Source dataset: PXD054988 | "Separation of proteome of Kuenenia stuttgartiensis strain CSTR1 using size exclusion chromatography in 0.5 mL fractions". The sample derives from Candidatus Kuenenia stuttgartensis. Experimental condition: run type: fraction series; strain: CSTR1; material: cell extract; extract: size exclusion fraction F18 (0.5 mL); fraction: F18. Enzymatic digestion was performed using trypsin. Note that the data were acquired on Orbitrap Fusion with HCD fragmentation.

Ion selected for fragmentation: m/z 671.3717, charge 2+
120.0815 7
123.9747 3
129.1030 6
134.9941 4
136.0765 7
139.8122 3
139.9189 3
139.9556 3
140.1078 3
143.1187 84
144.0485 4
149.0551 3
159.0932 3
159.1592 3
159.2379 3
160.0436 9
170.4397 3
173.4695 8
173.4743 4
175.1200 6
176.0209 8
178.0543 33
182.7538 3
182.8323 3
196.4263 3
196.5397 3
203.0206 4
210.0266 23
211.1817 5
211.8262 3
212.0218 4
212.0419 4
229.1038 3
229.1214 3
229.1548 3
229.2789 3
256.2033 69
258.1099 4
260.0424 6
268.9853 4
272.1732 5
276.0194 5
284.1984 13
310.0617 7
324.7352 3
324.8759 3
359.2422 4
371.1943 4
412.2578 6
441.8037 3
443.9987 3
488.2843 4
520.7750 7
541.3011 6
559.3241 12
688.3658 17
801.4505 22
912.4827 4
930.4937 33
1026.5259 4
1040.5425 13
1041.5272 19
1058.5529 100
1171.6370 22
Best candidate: [Carbamidomethyl]-IIQELEAELAR, likely, 75%
Assignments:
- y1, 175.1200
- y3, 359.2422
- y4, 488.2843
- y5, 559.3241
- y6, 688.3658
- y7, 801.4505
- y8, 930.4937
- y9, 1058.5529
- y10, 1171.6370
- b2, 284.1984
- b3, 412.2578
- b4, 541.3011
- y8-H2O, 912.4827
- y9-H2O, 1040.5425
- y9-NH3, 1041.5272
- y9-H2O^2, 520.7750
- a1, 143.1187
- a2, 256.2033
- int. QE, 258.1099
- int. IQE, 371.1943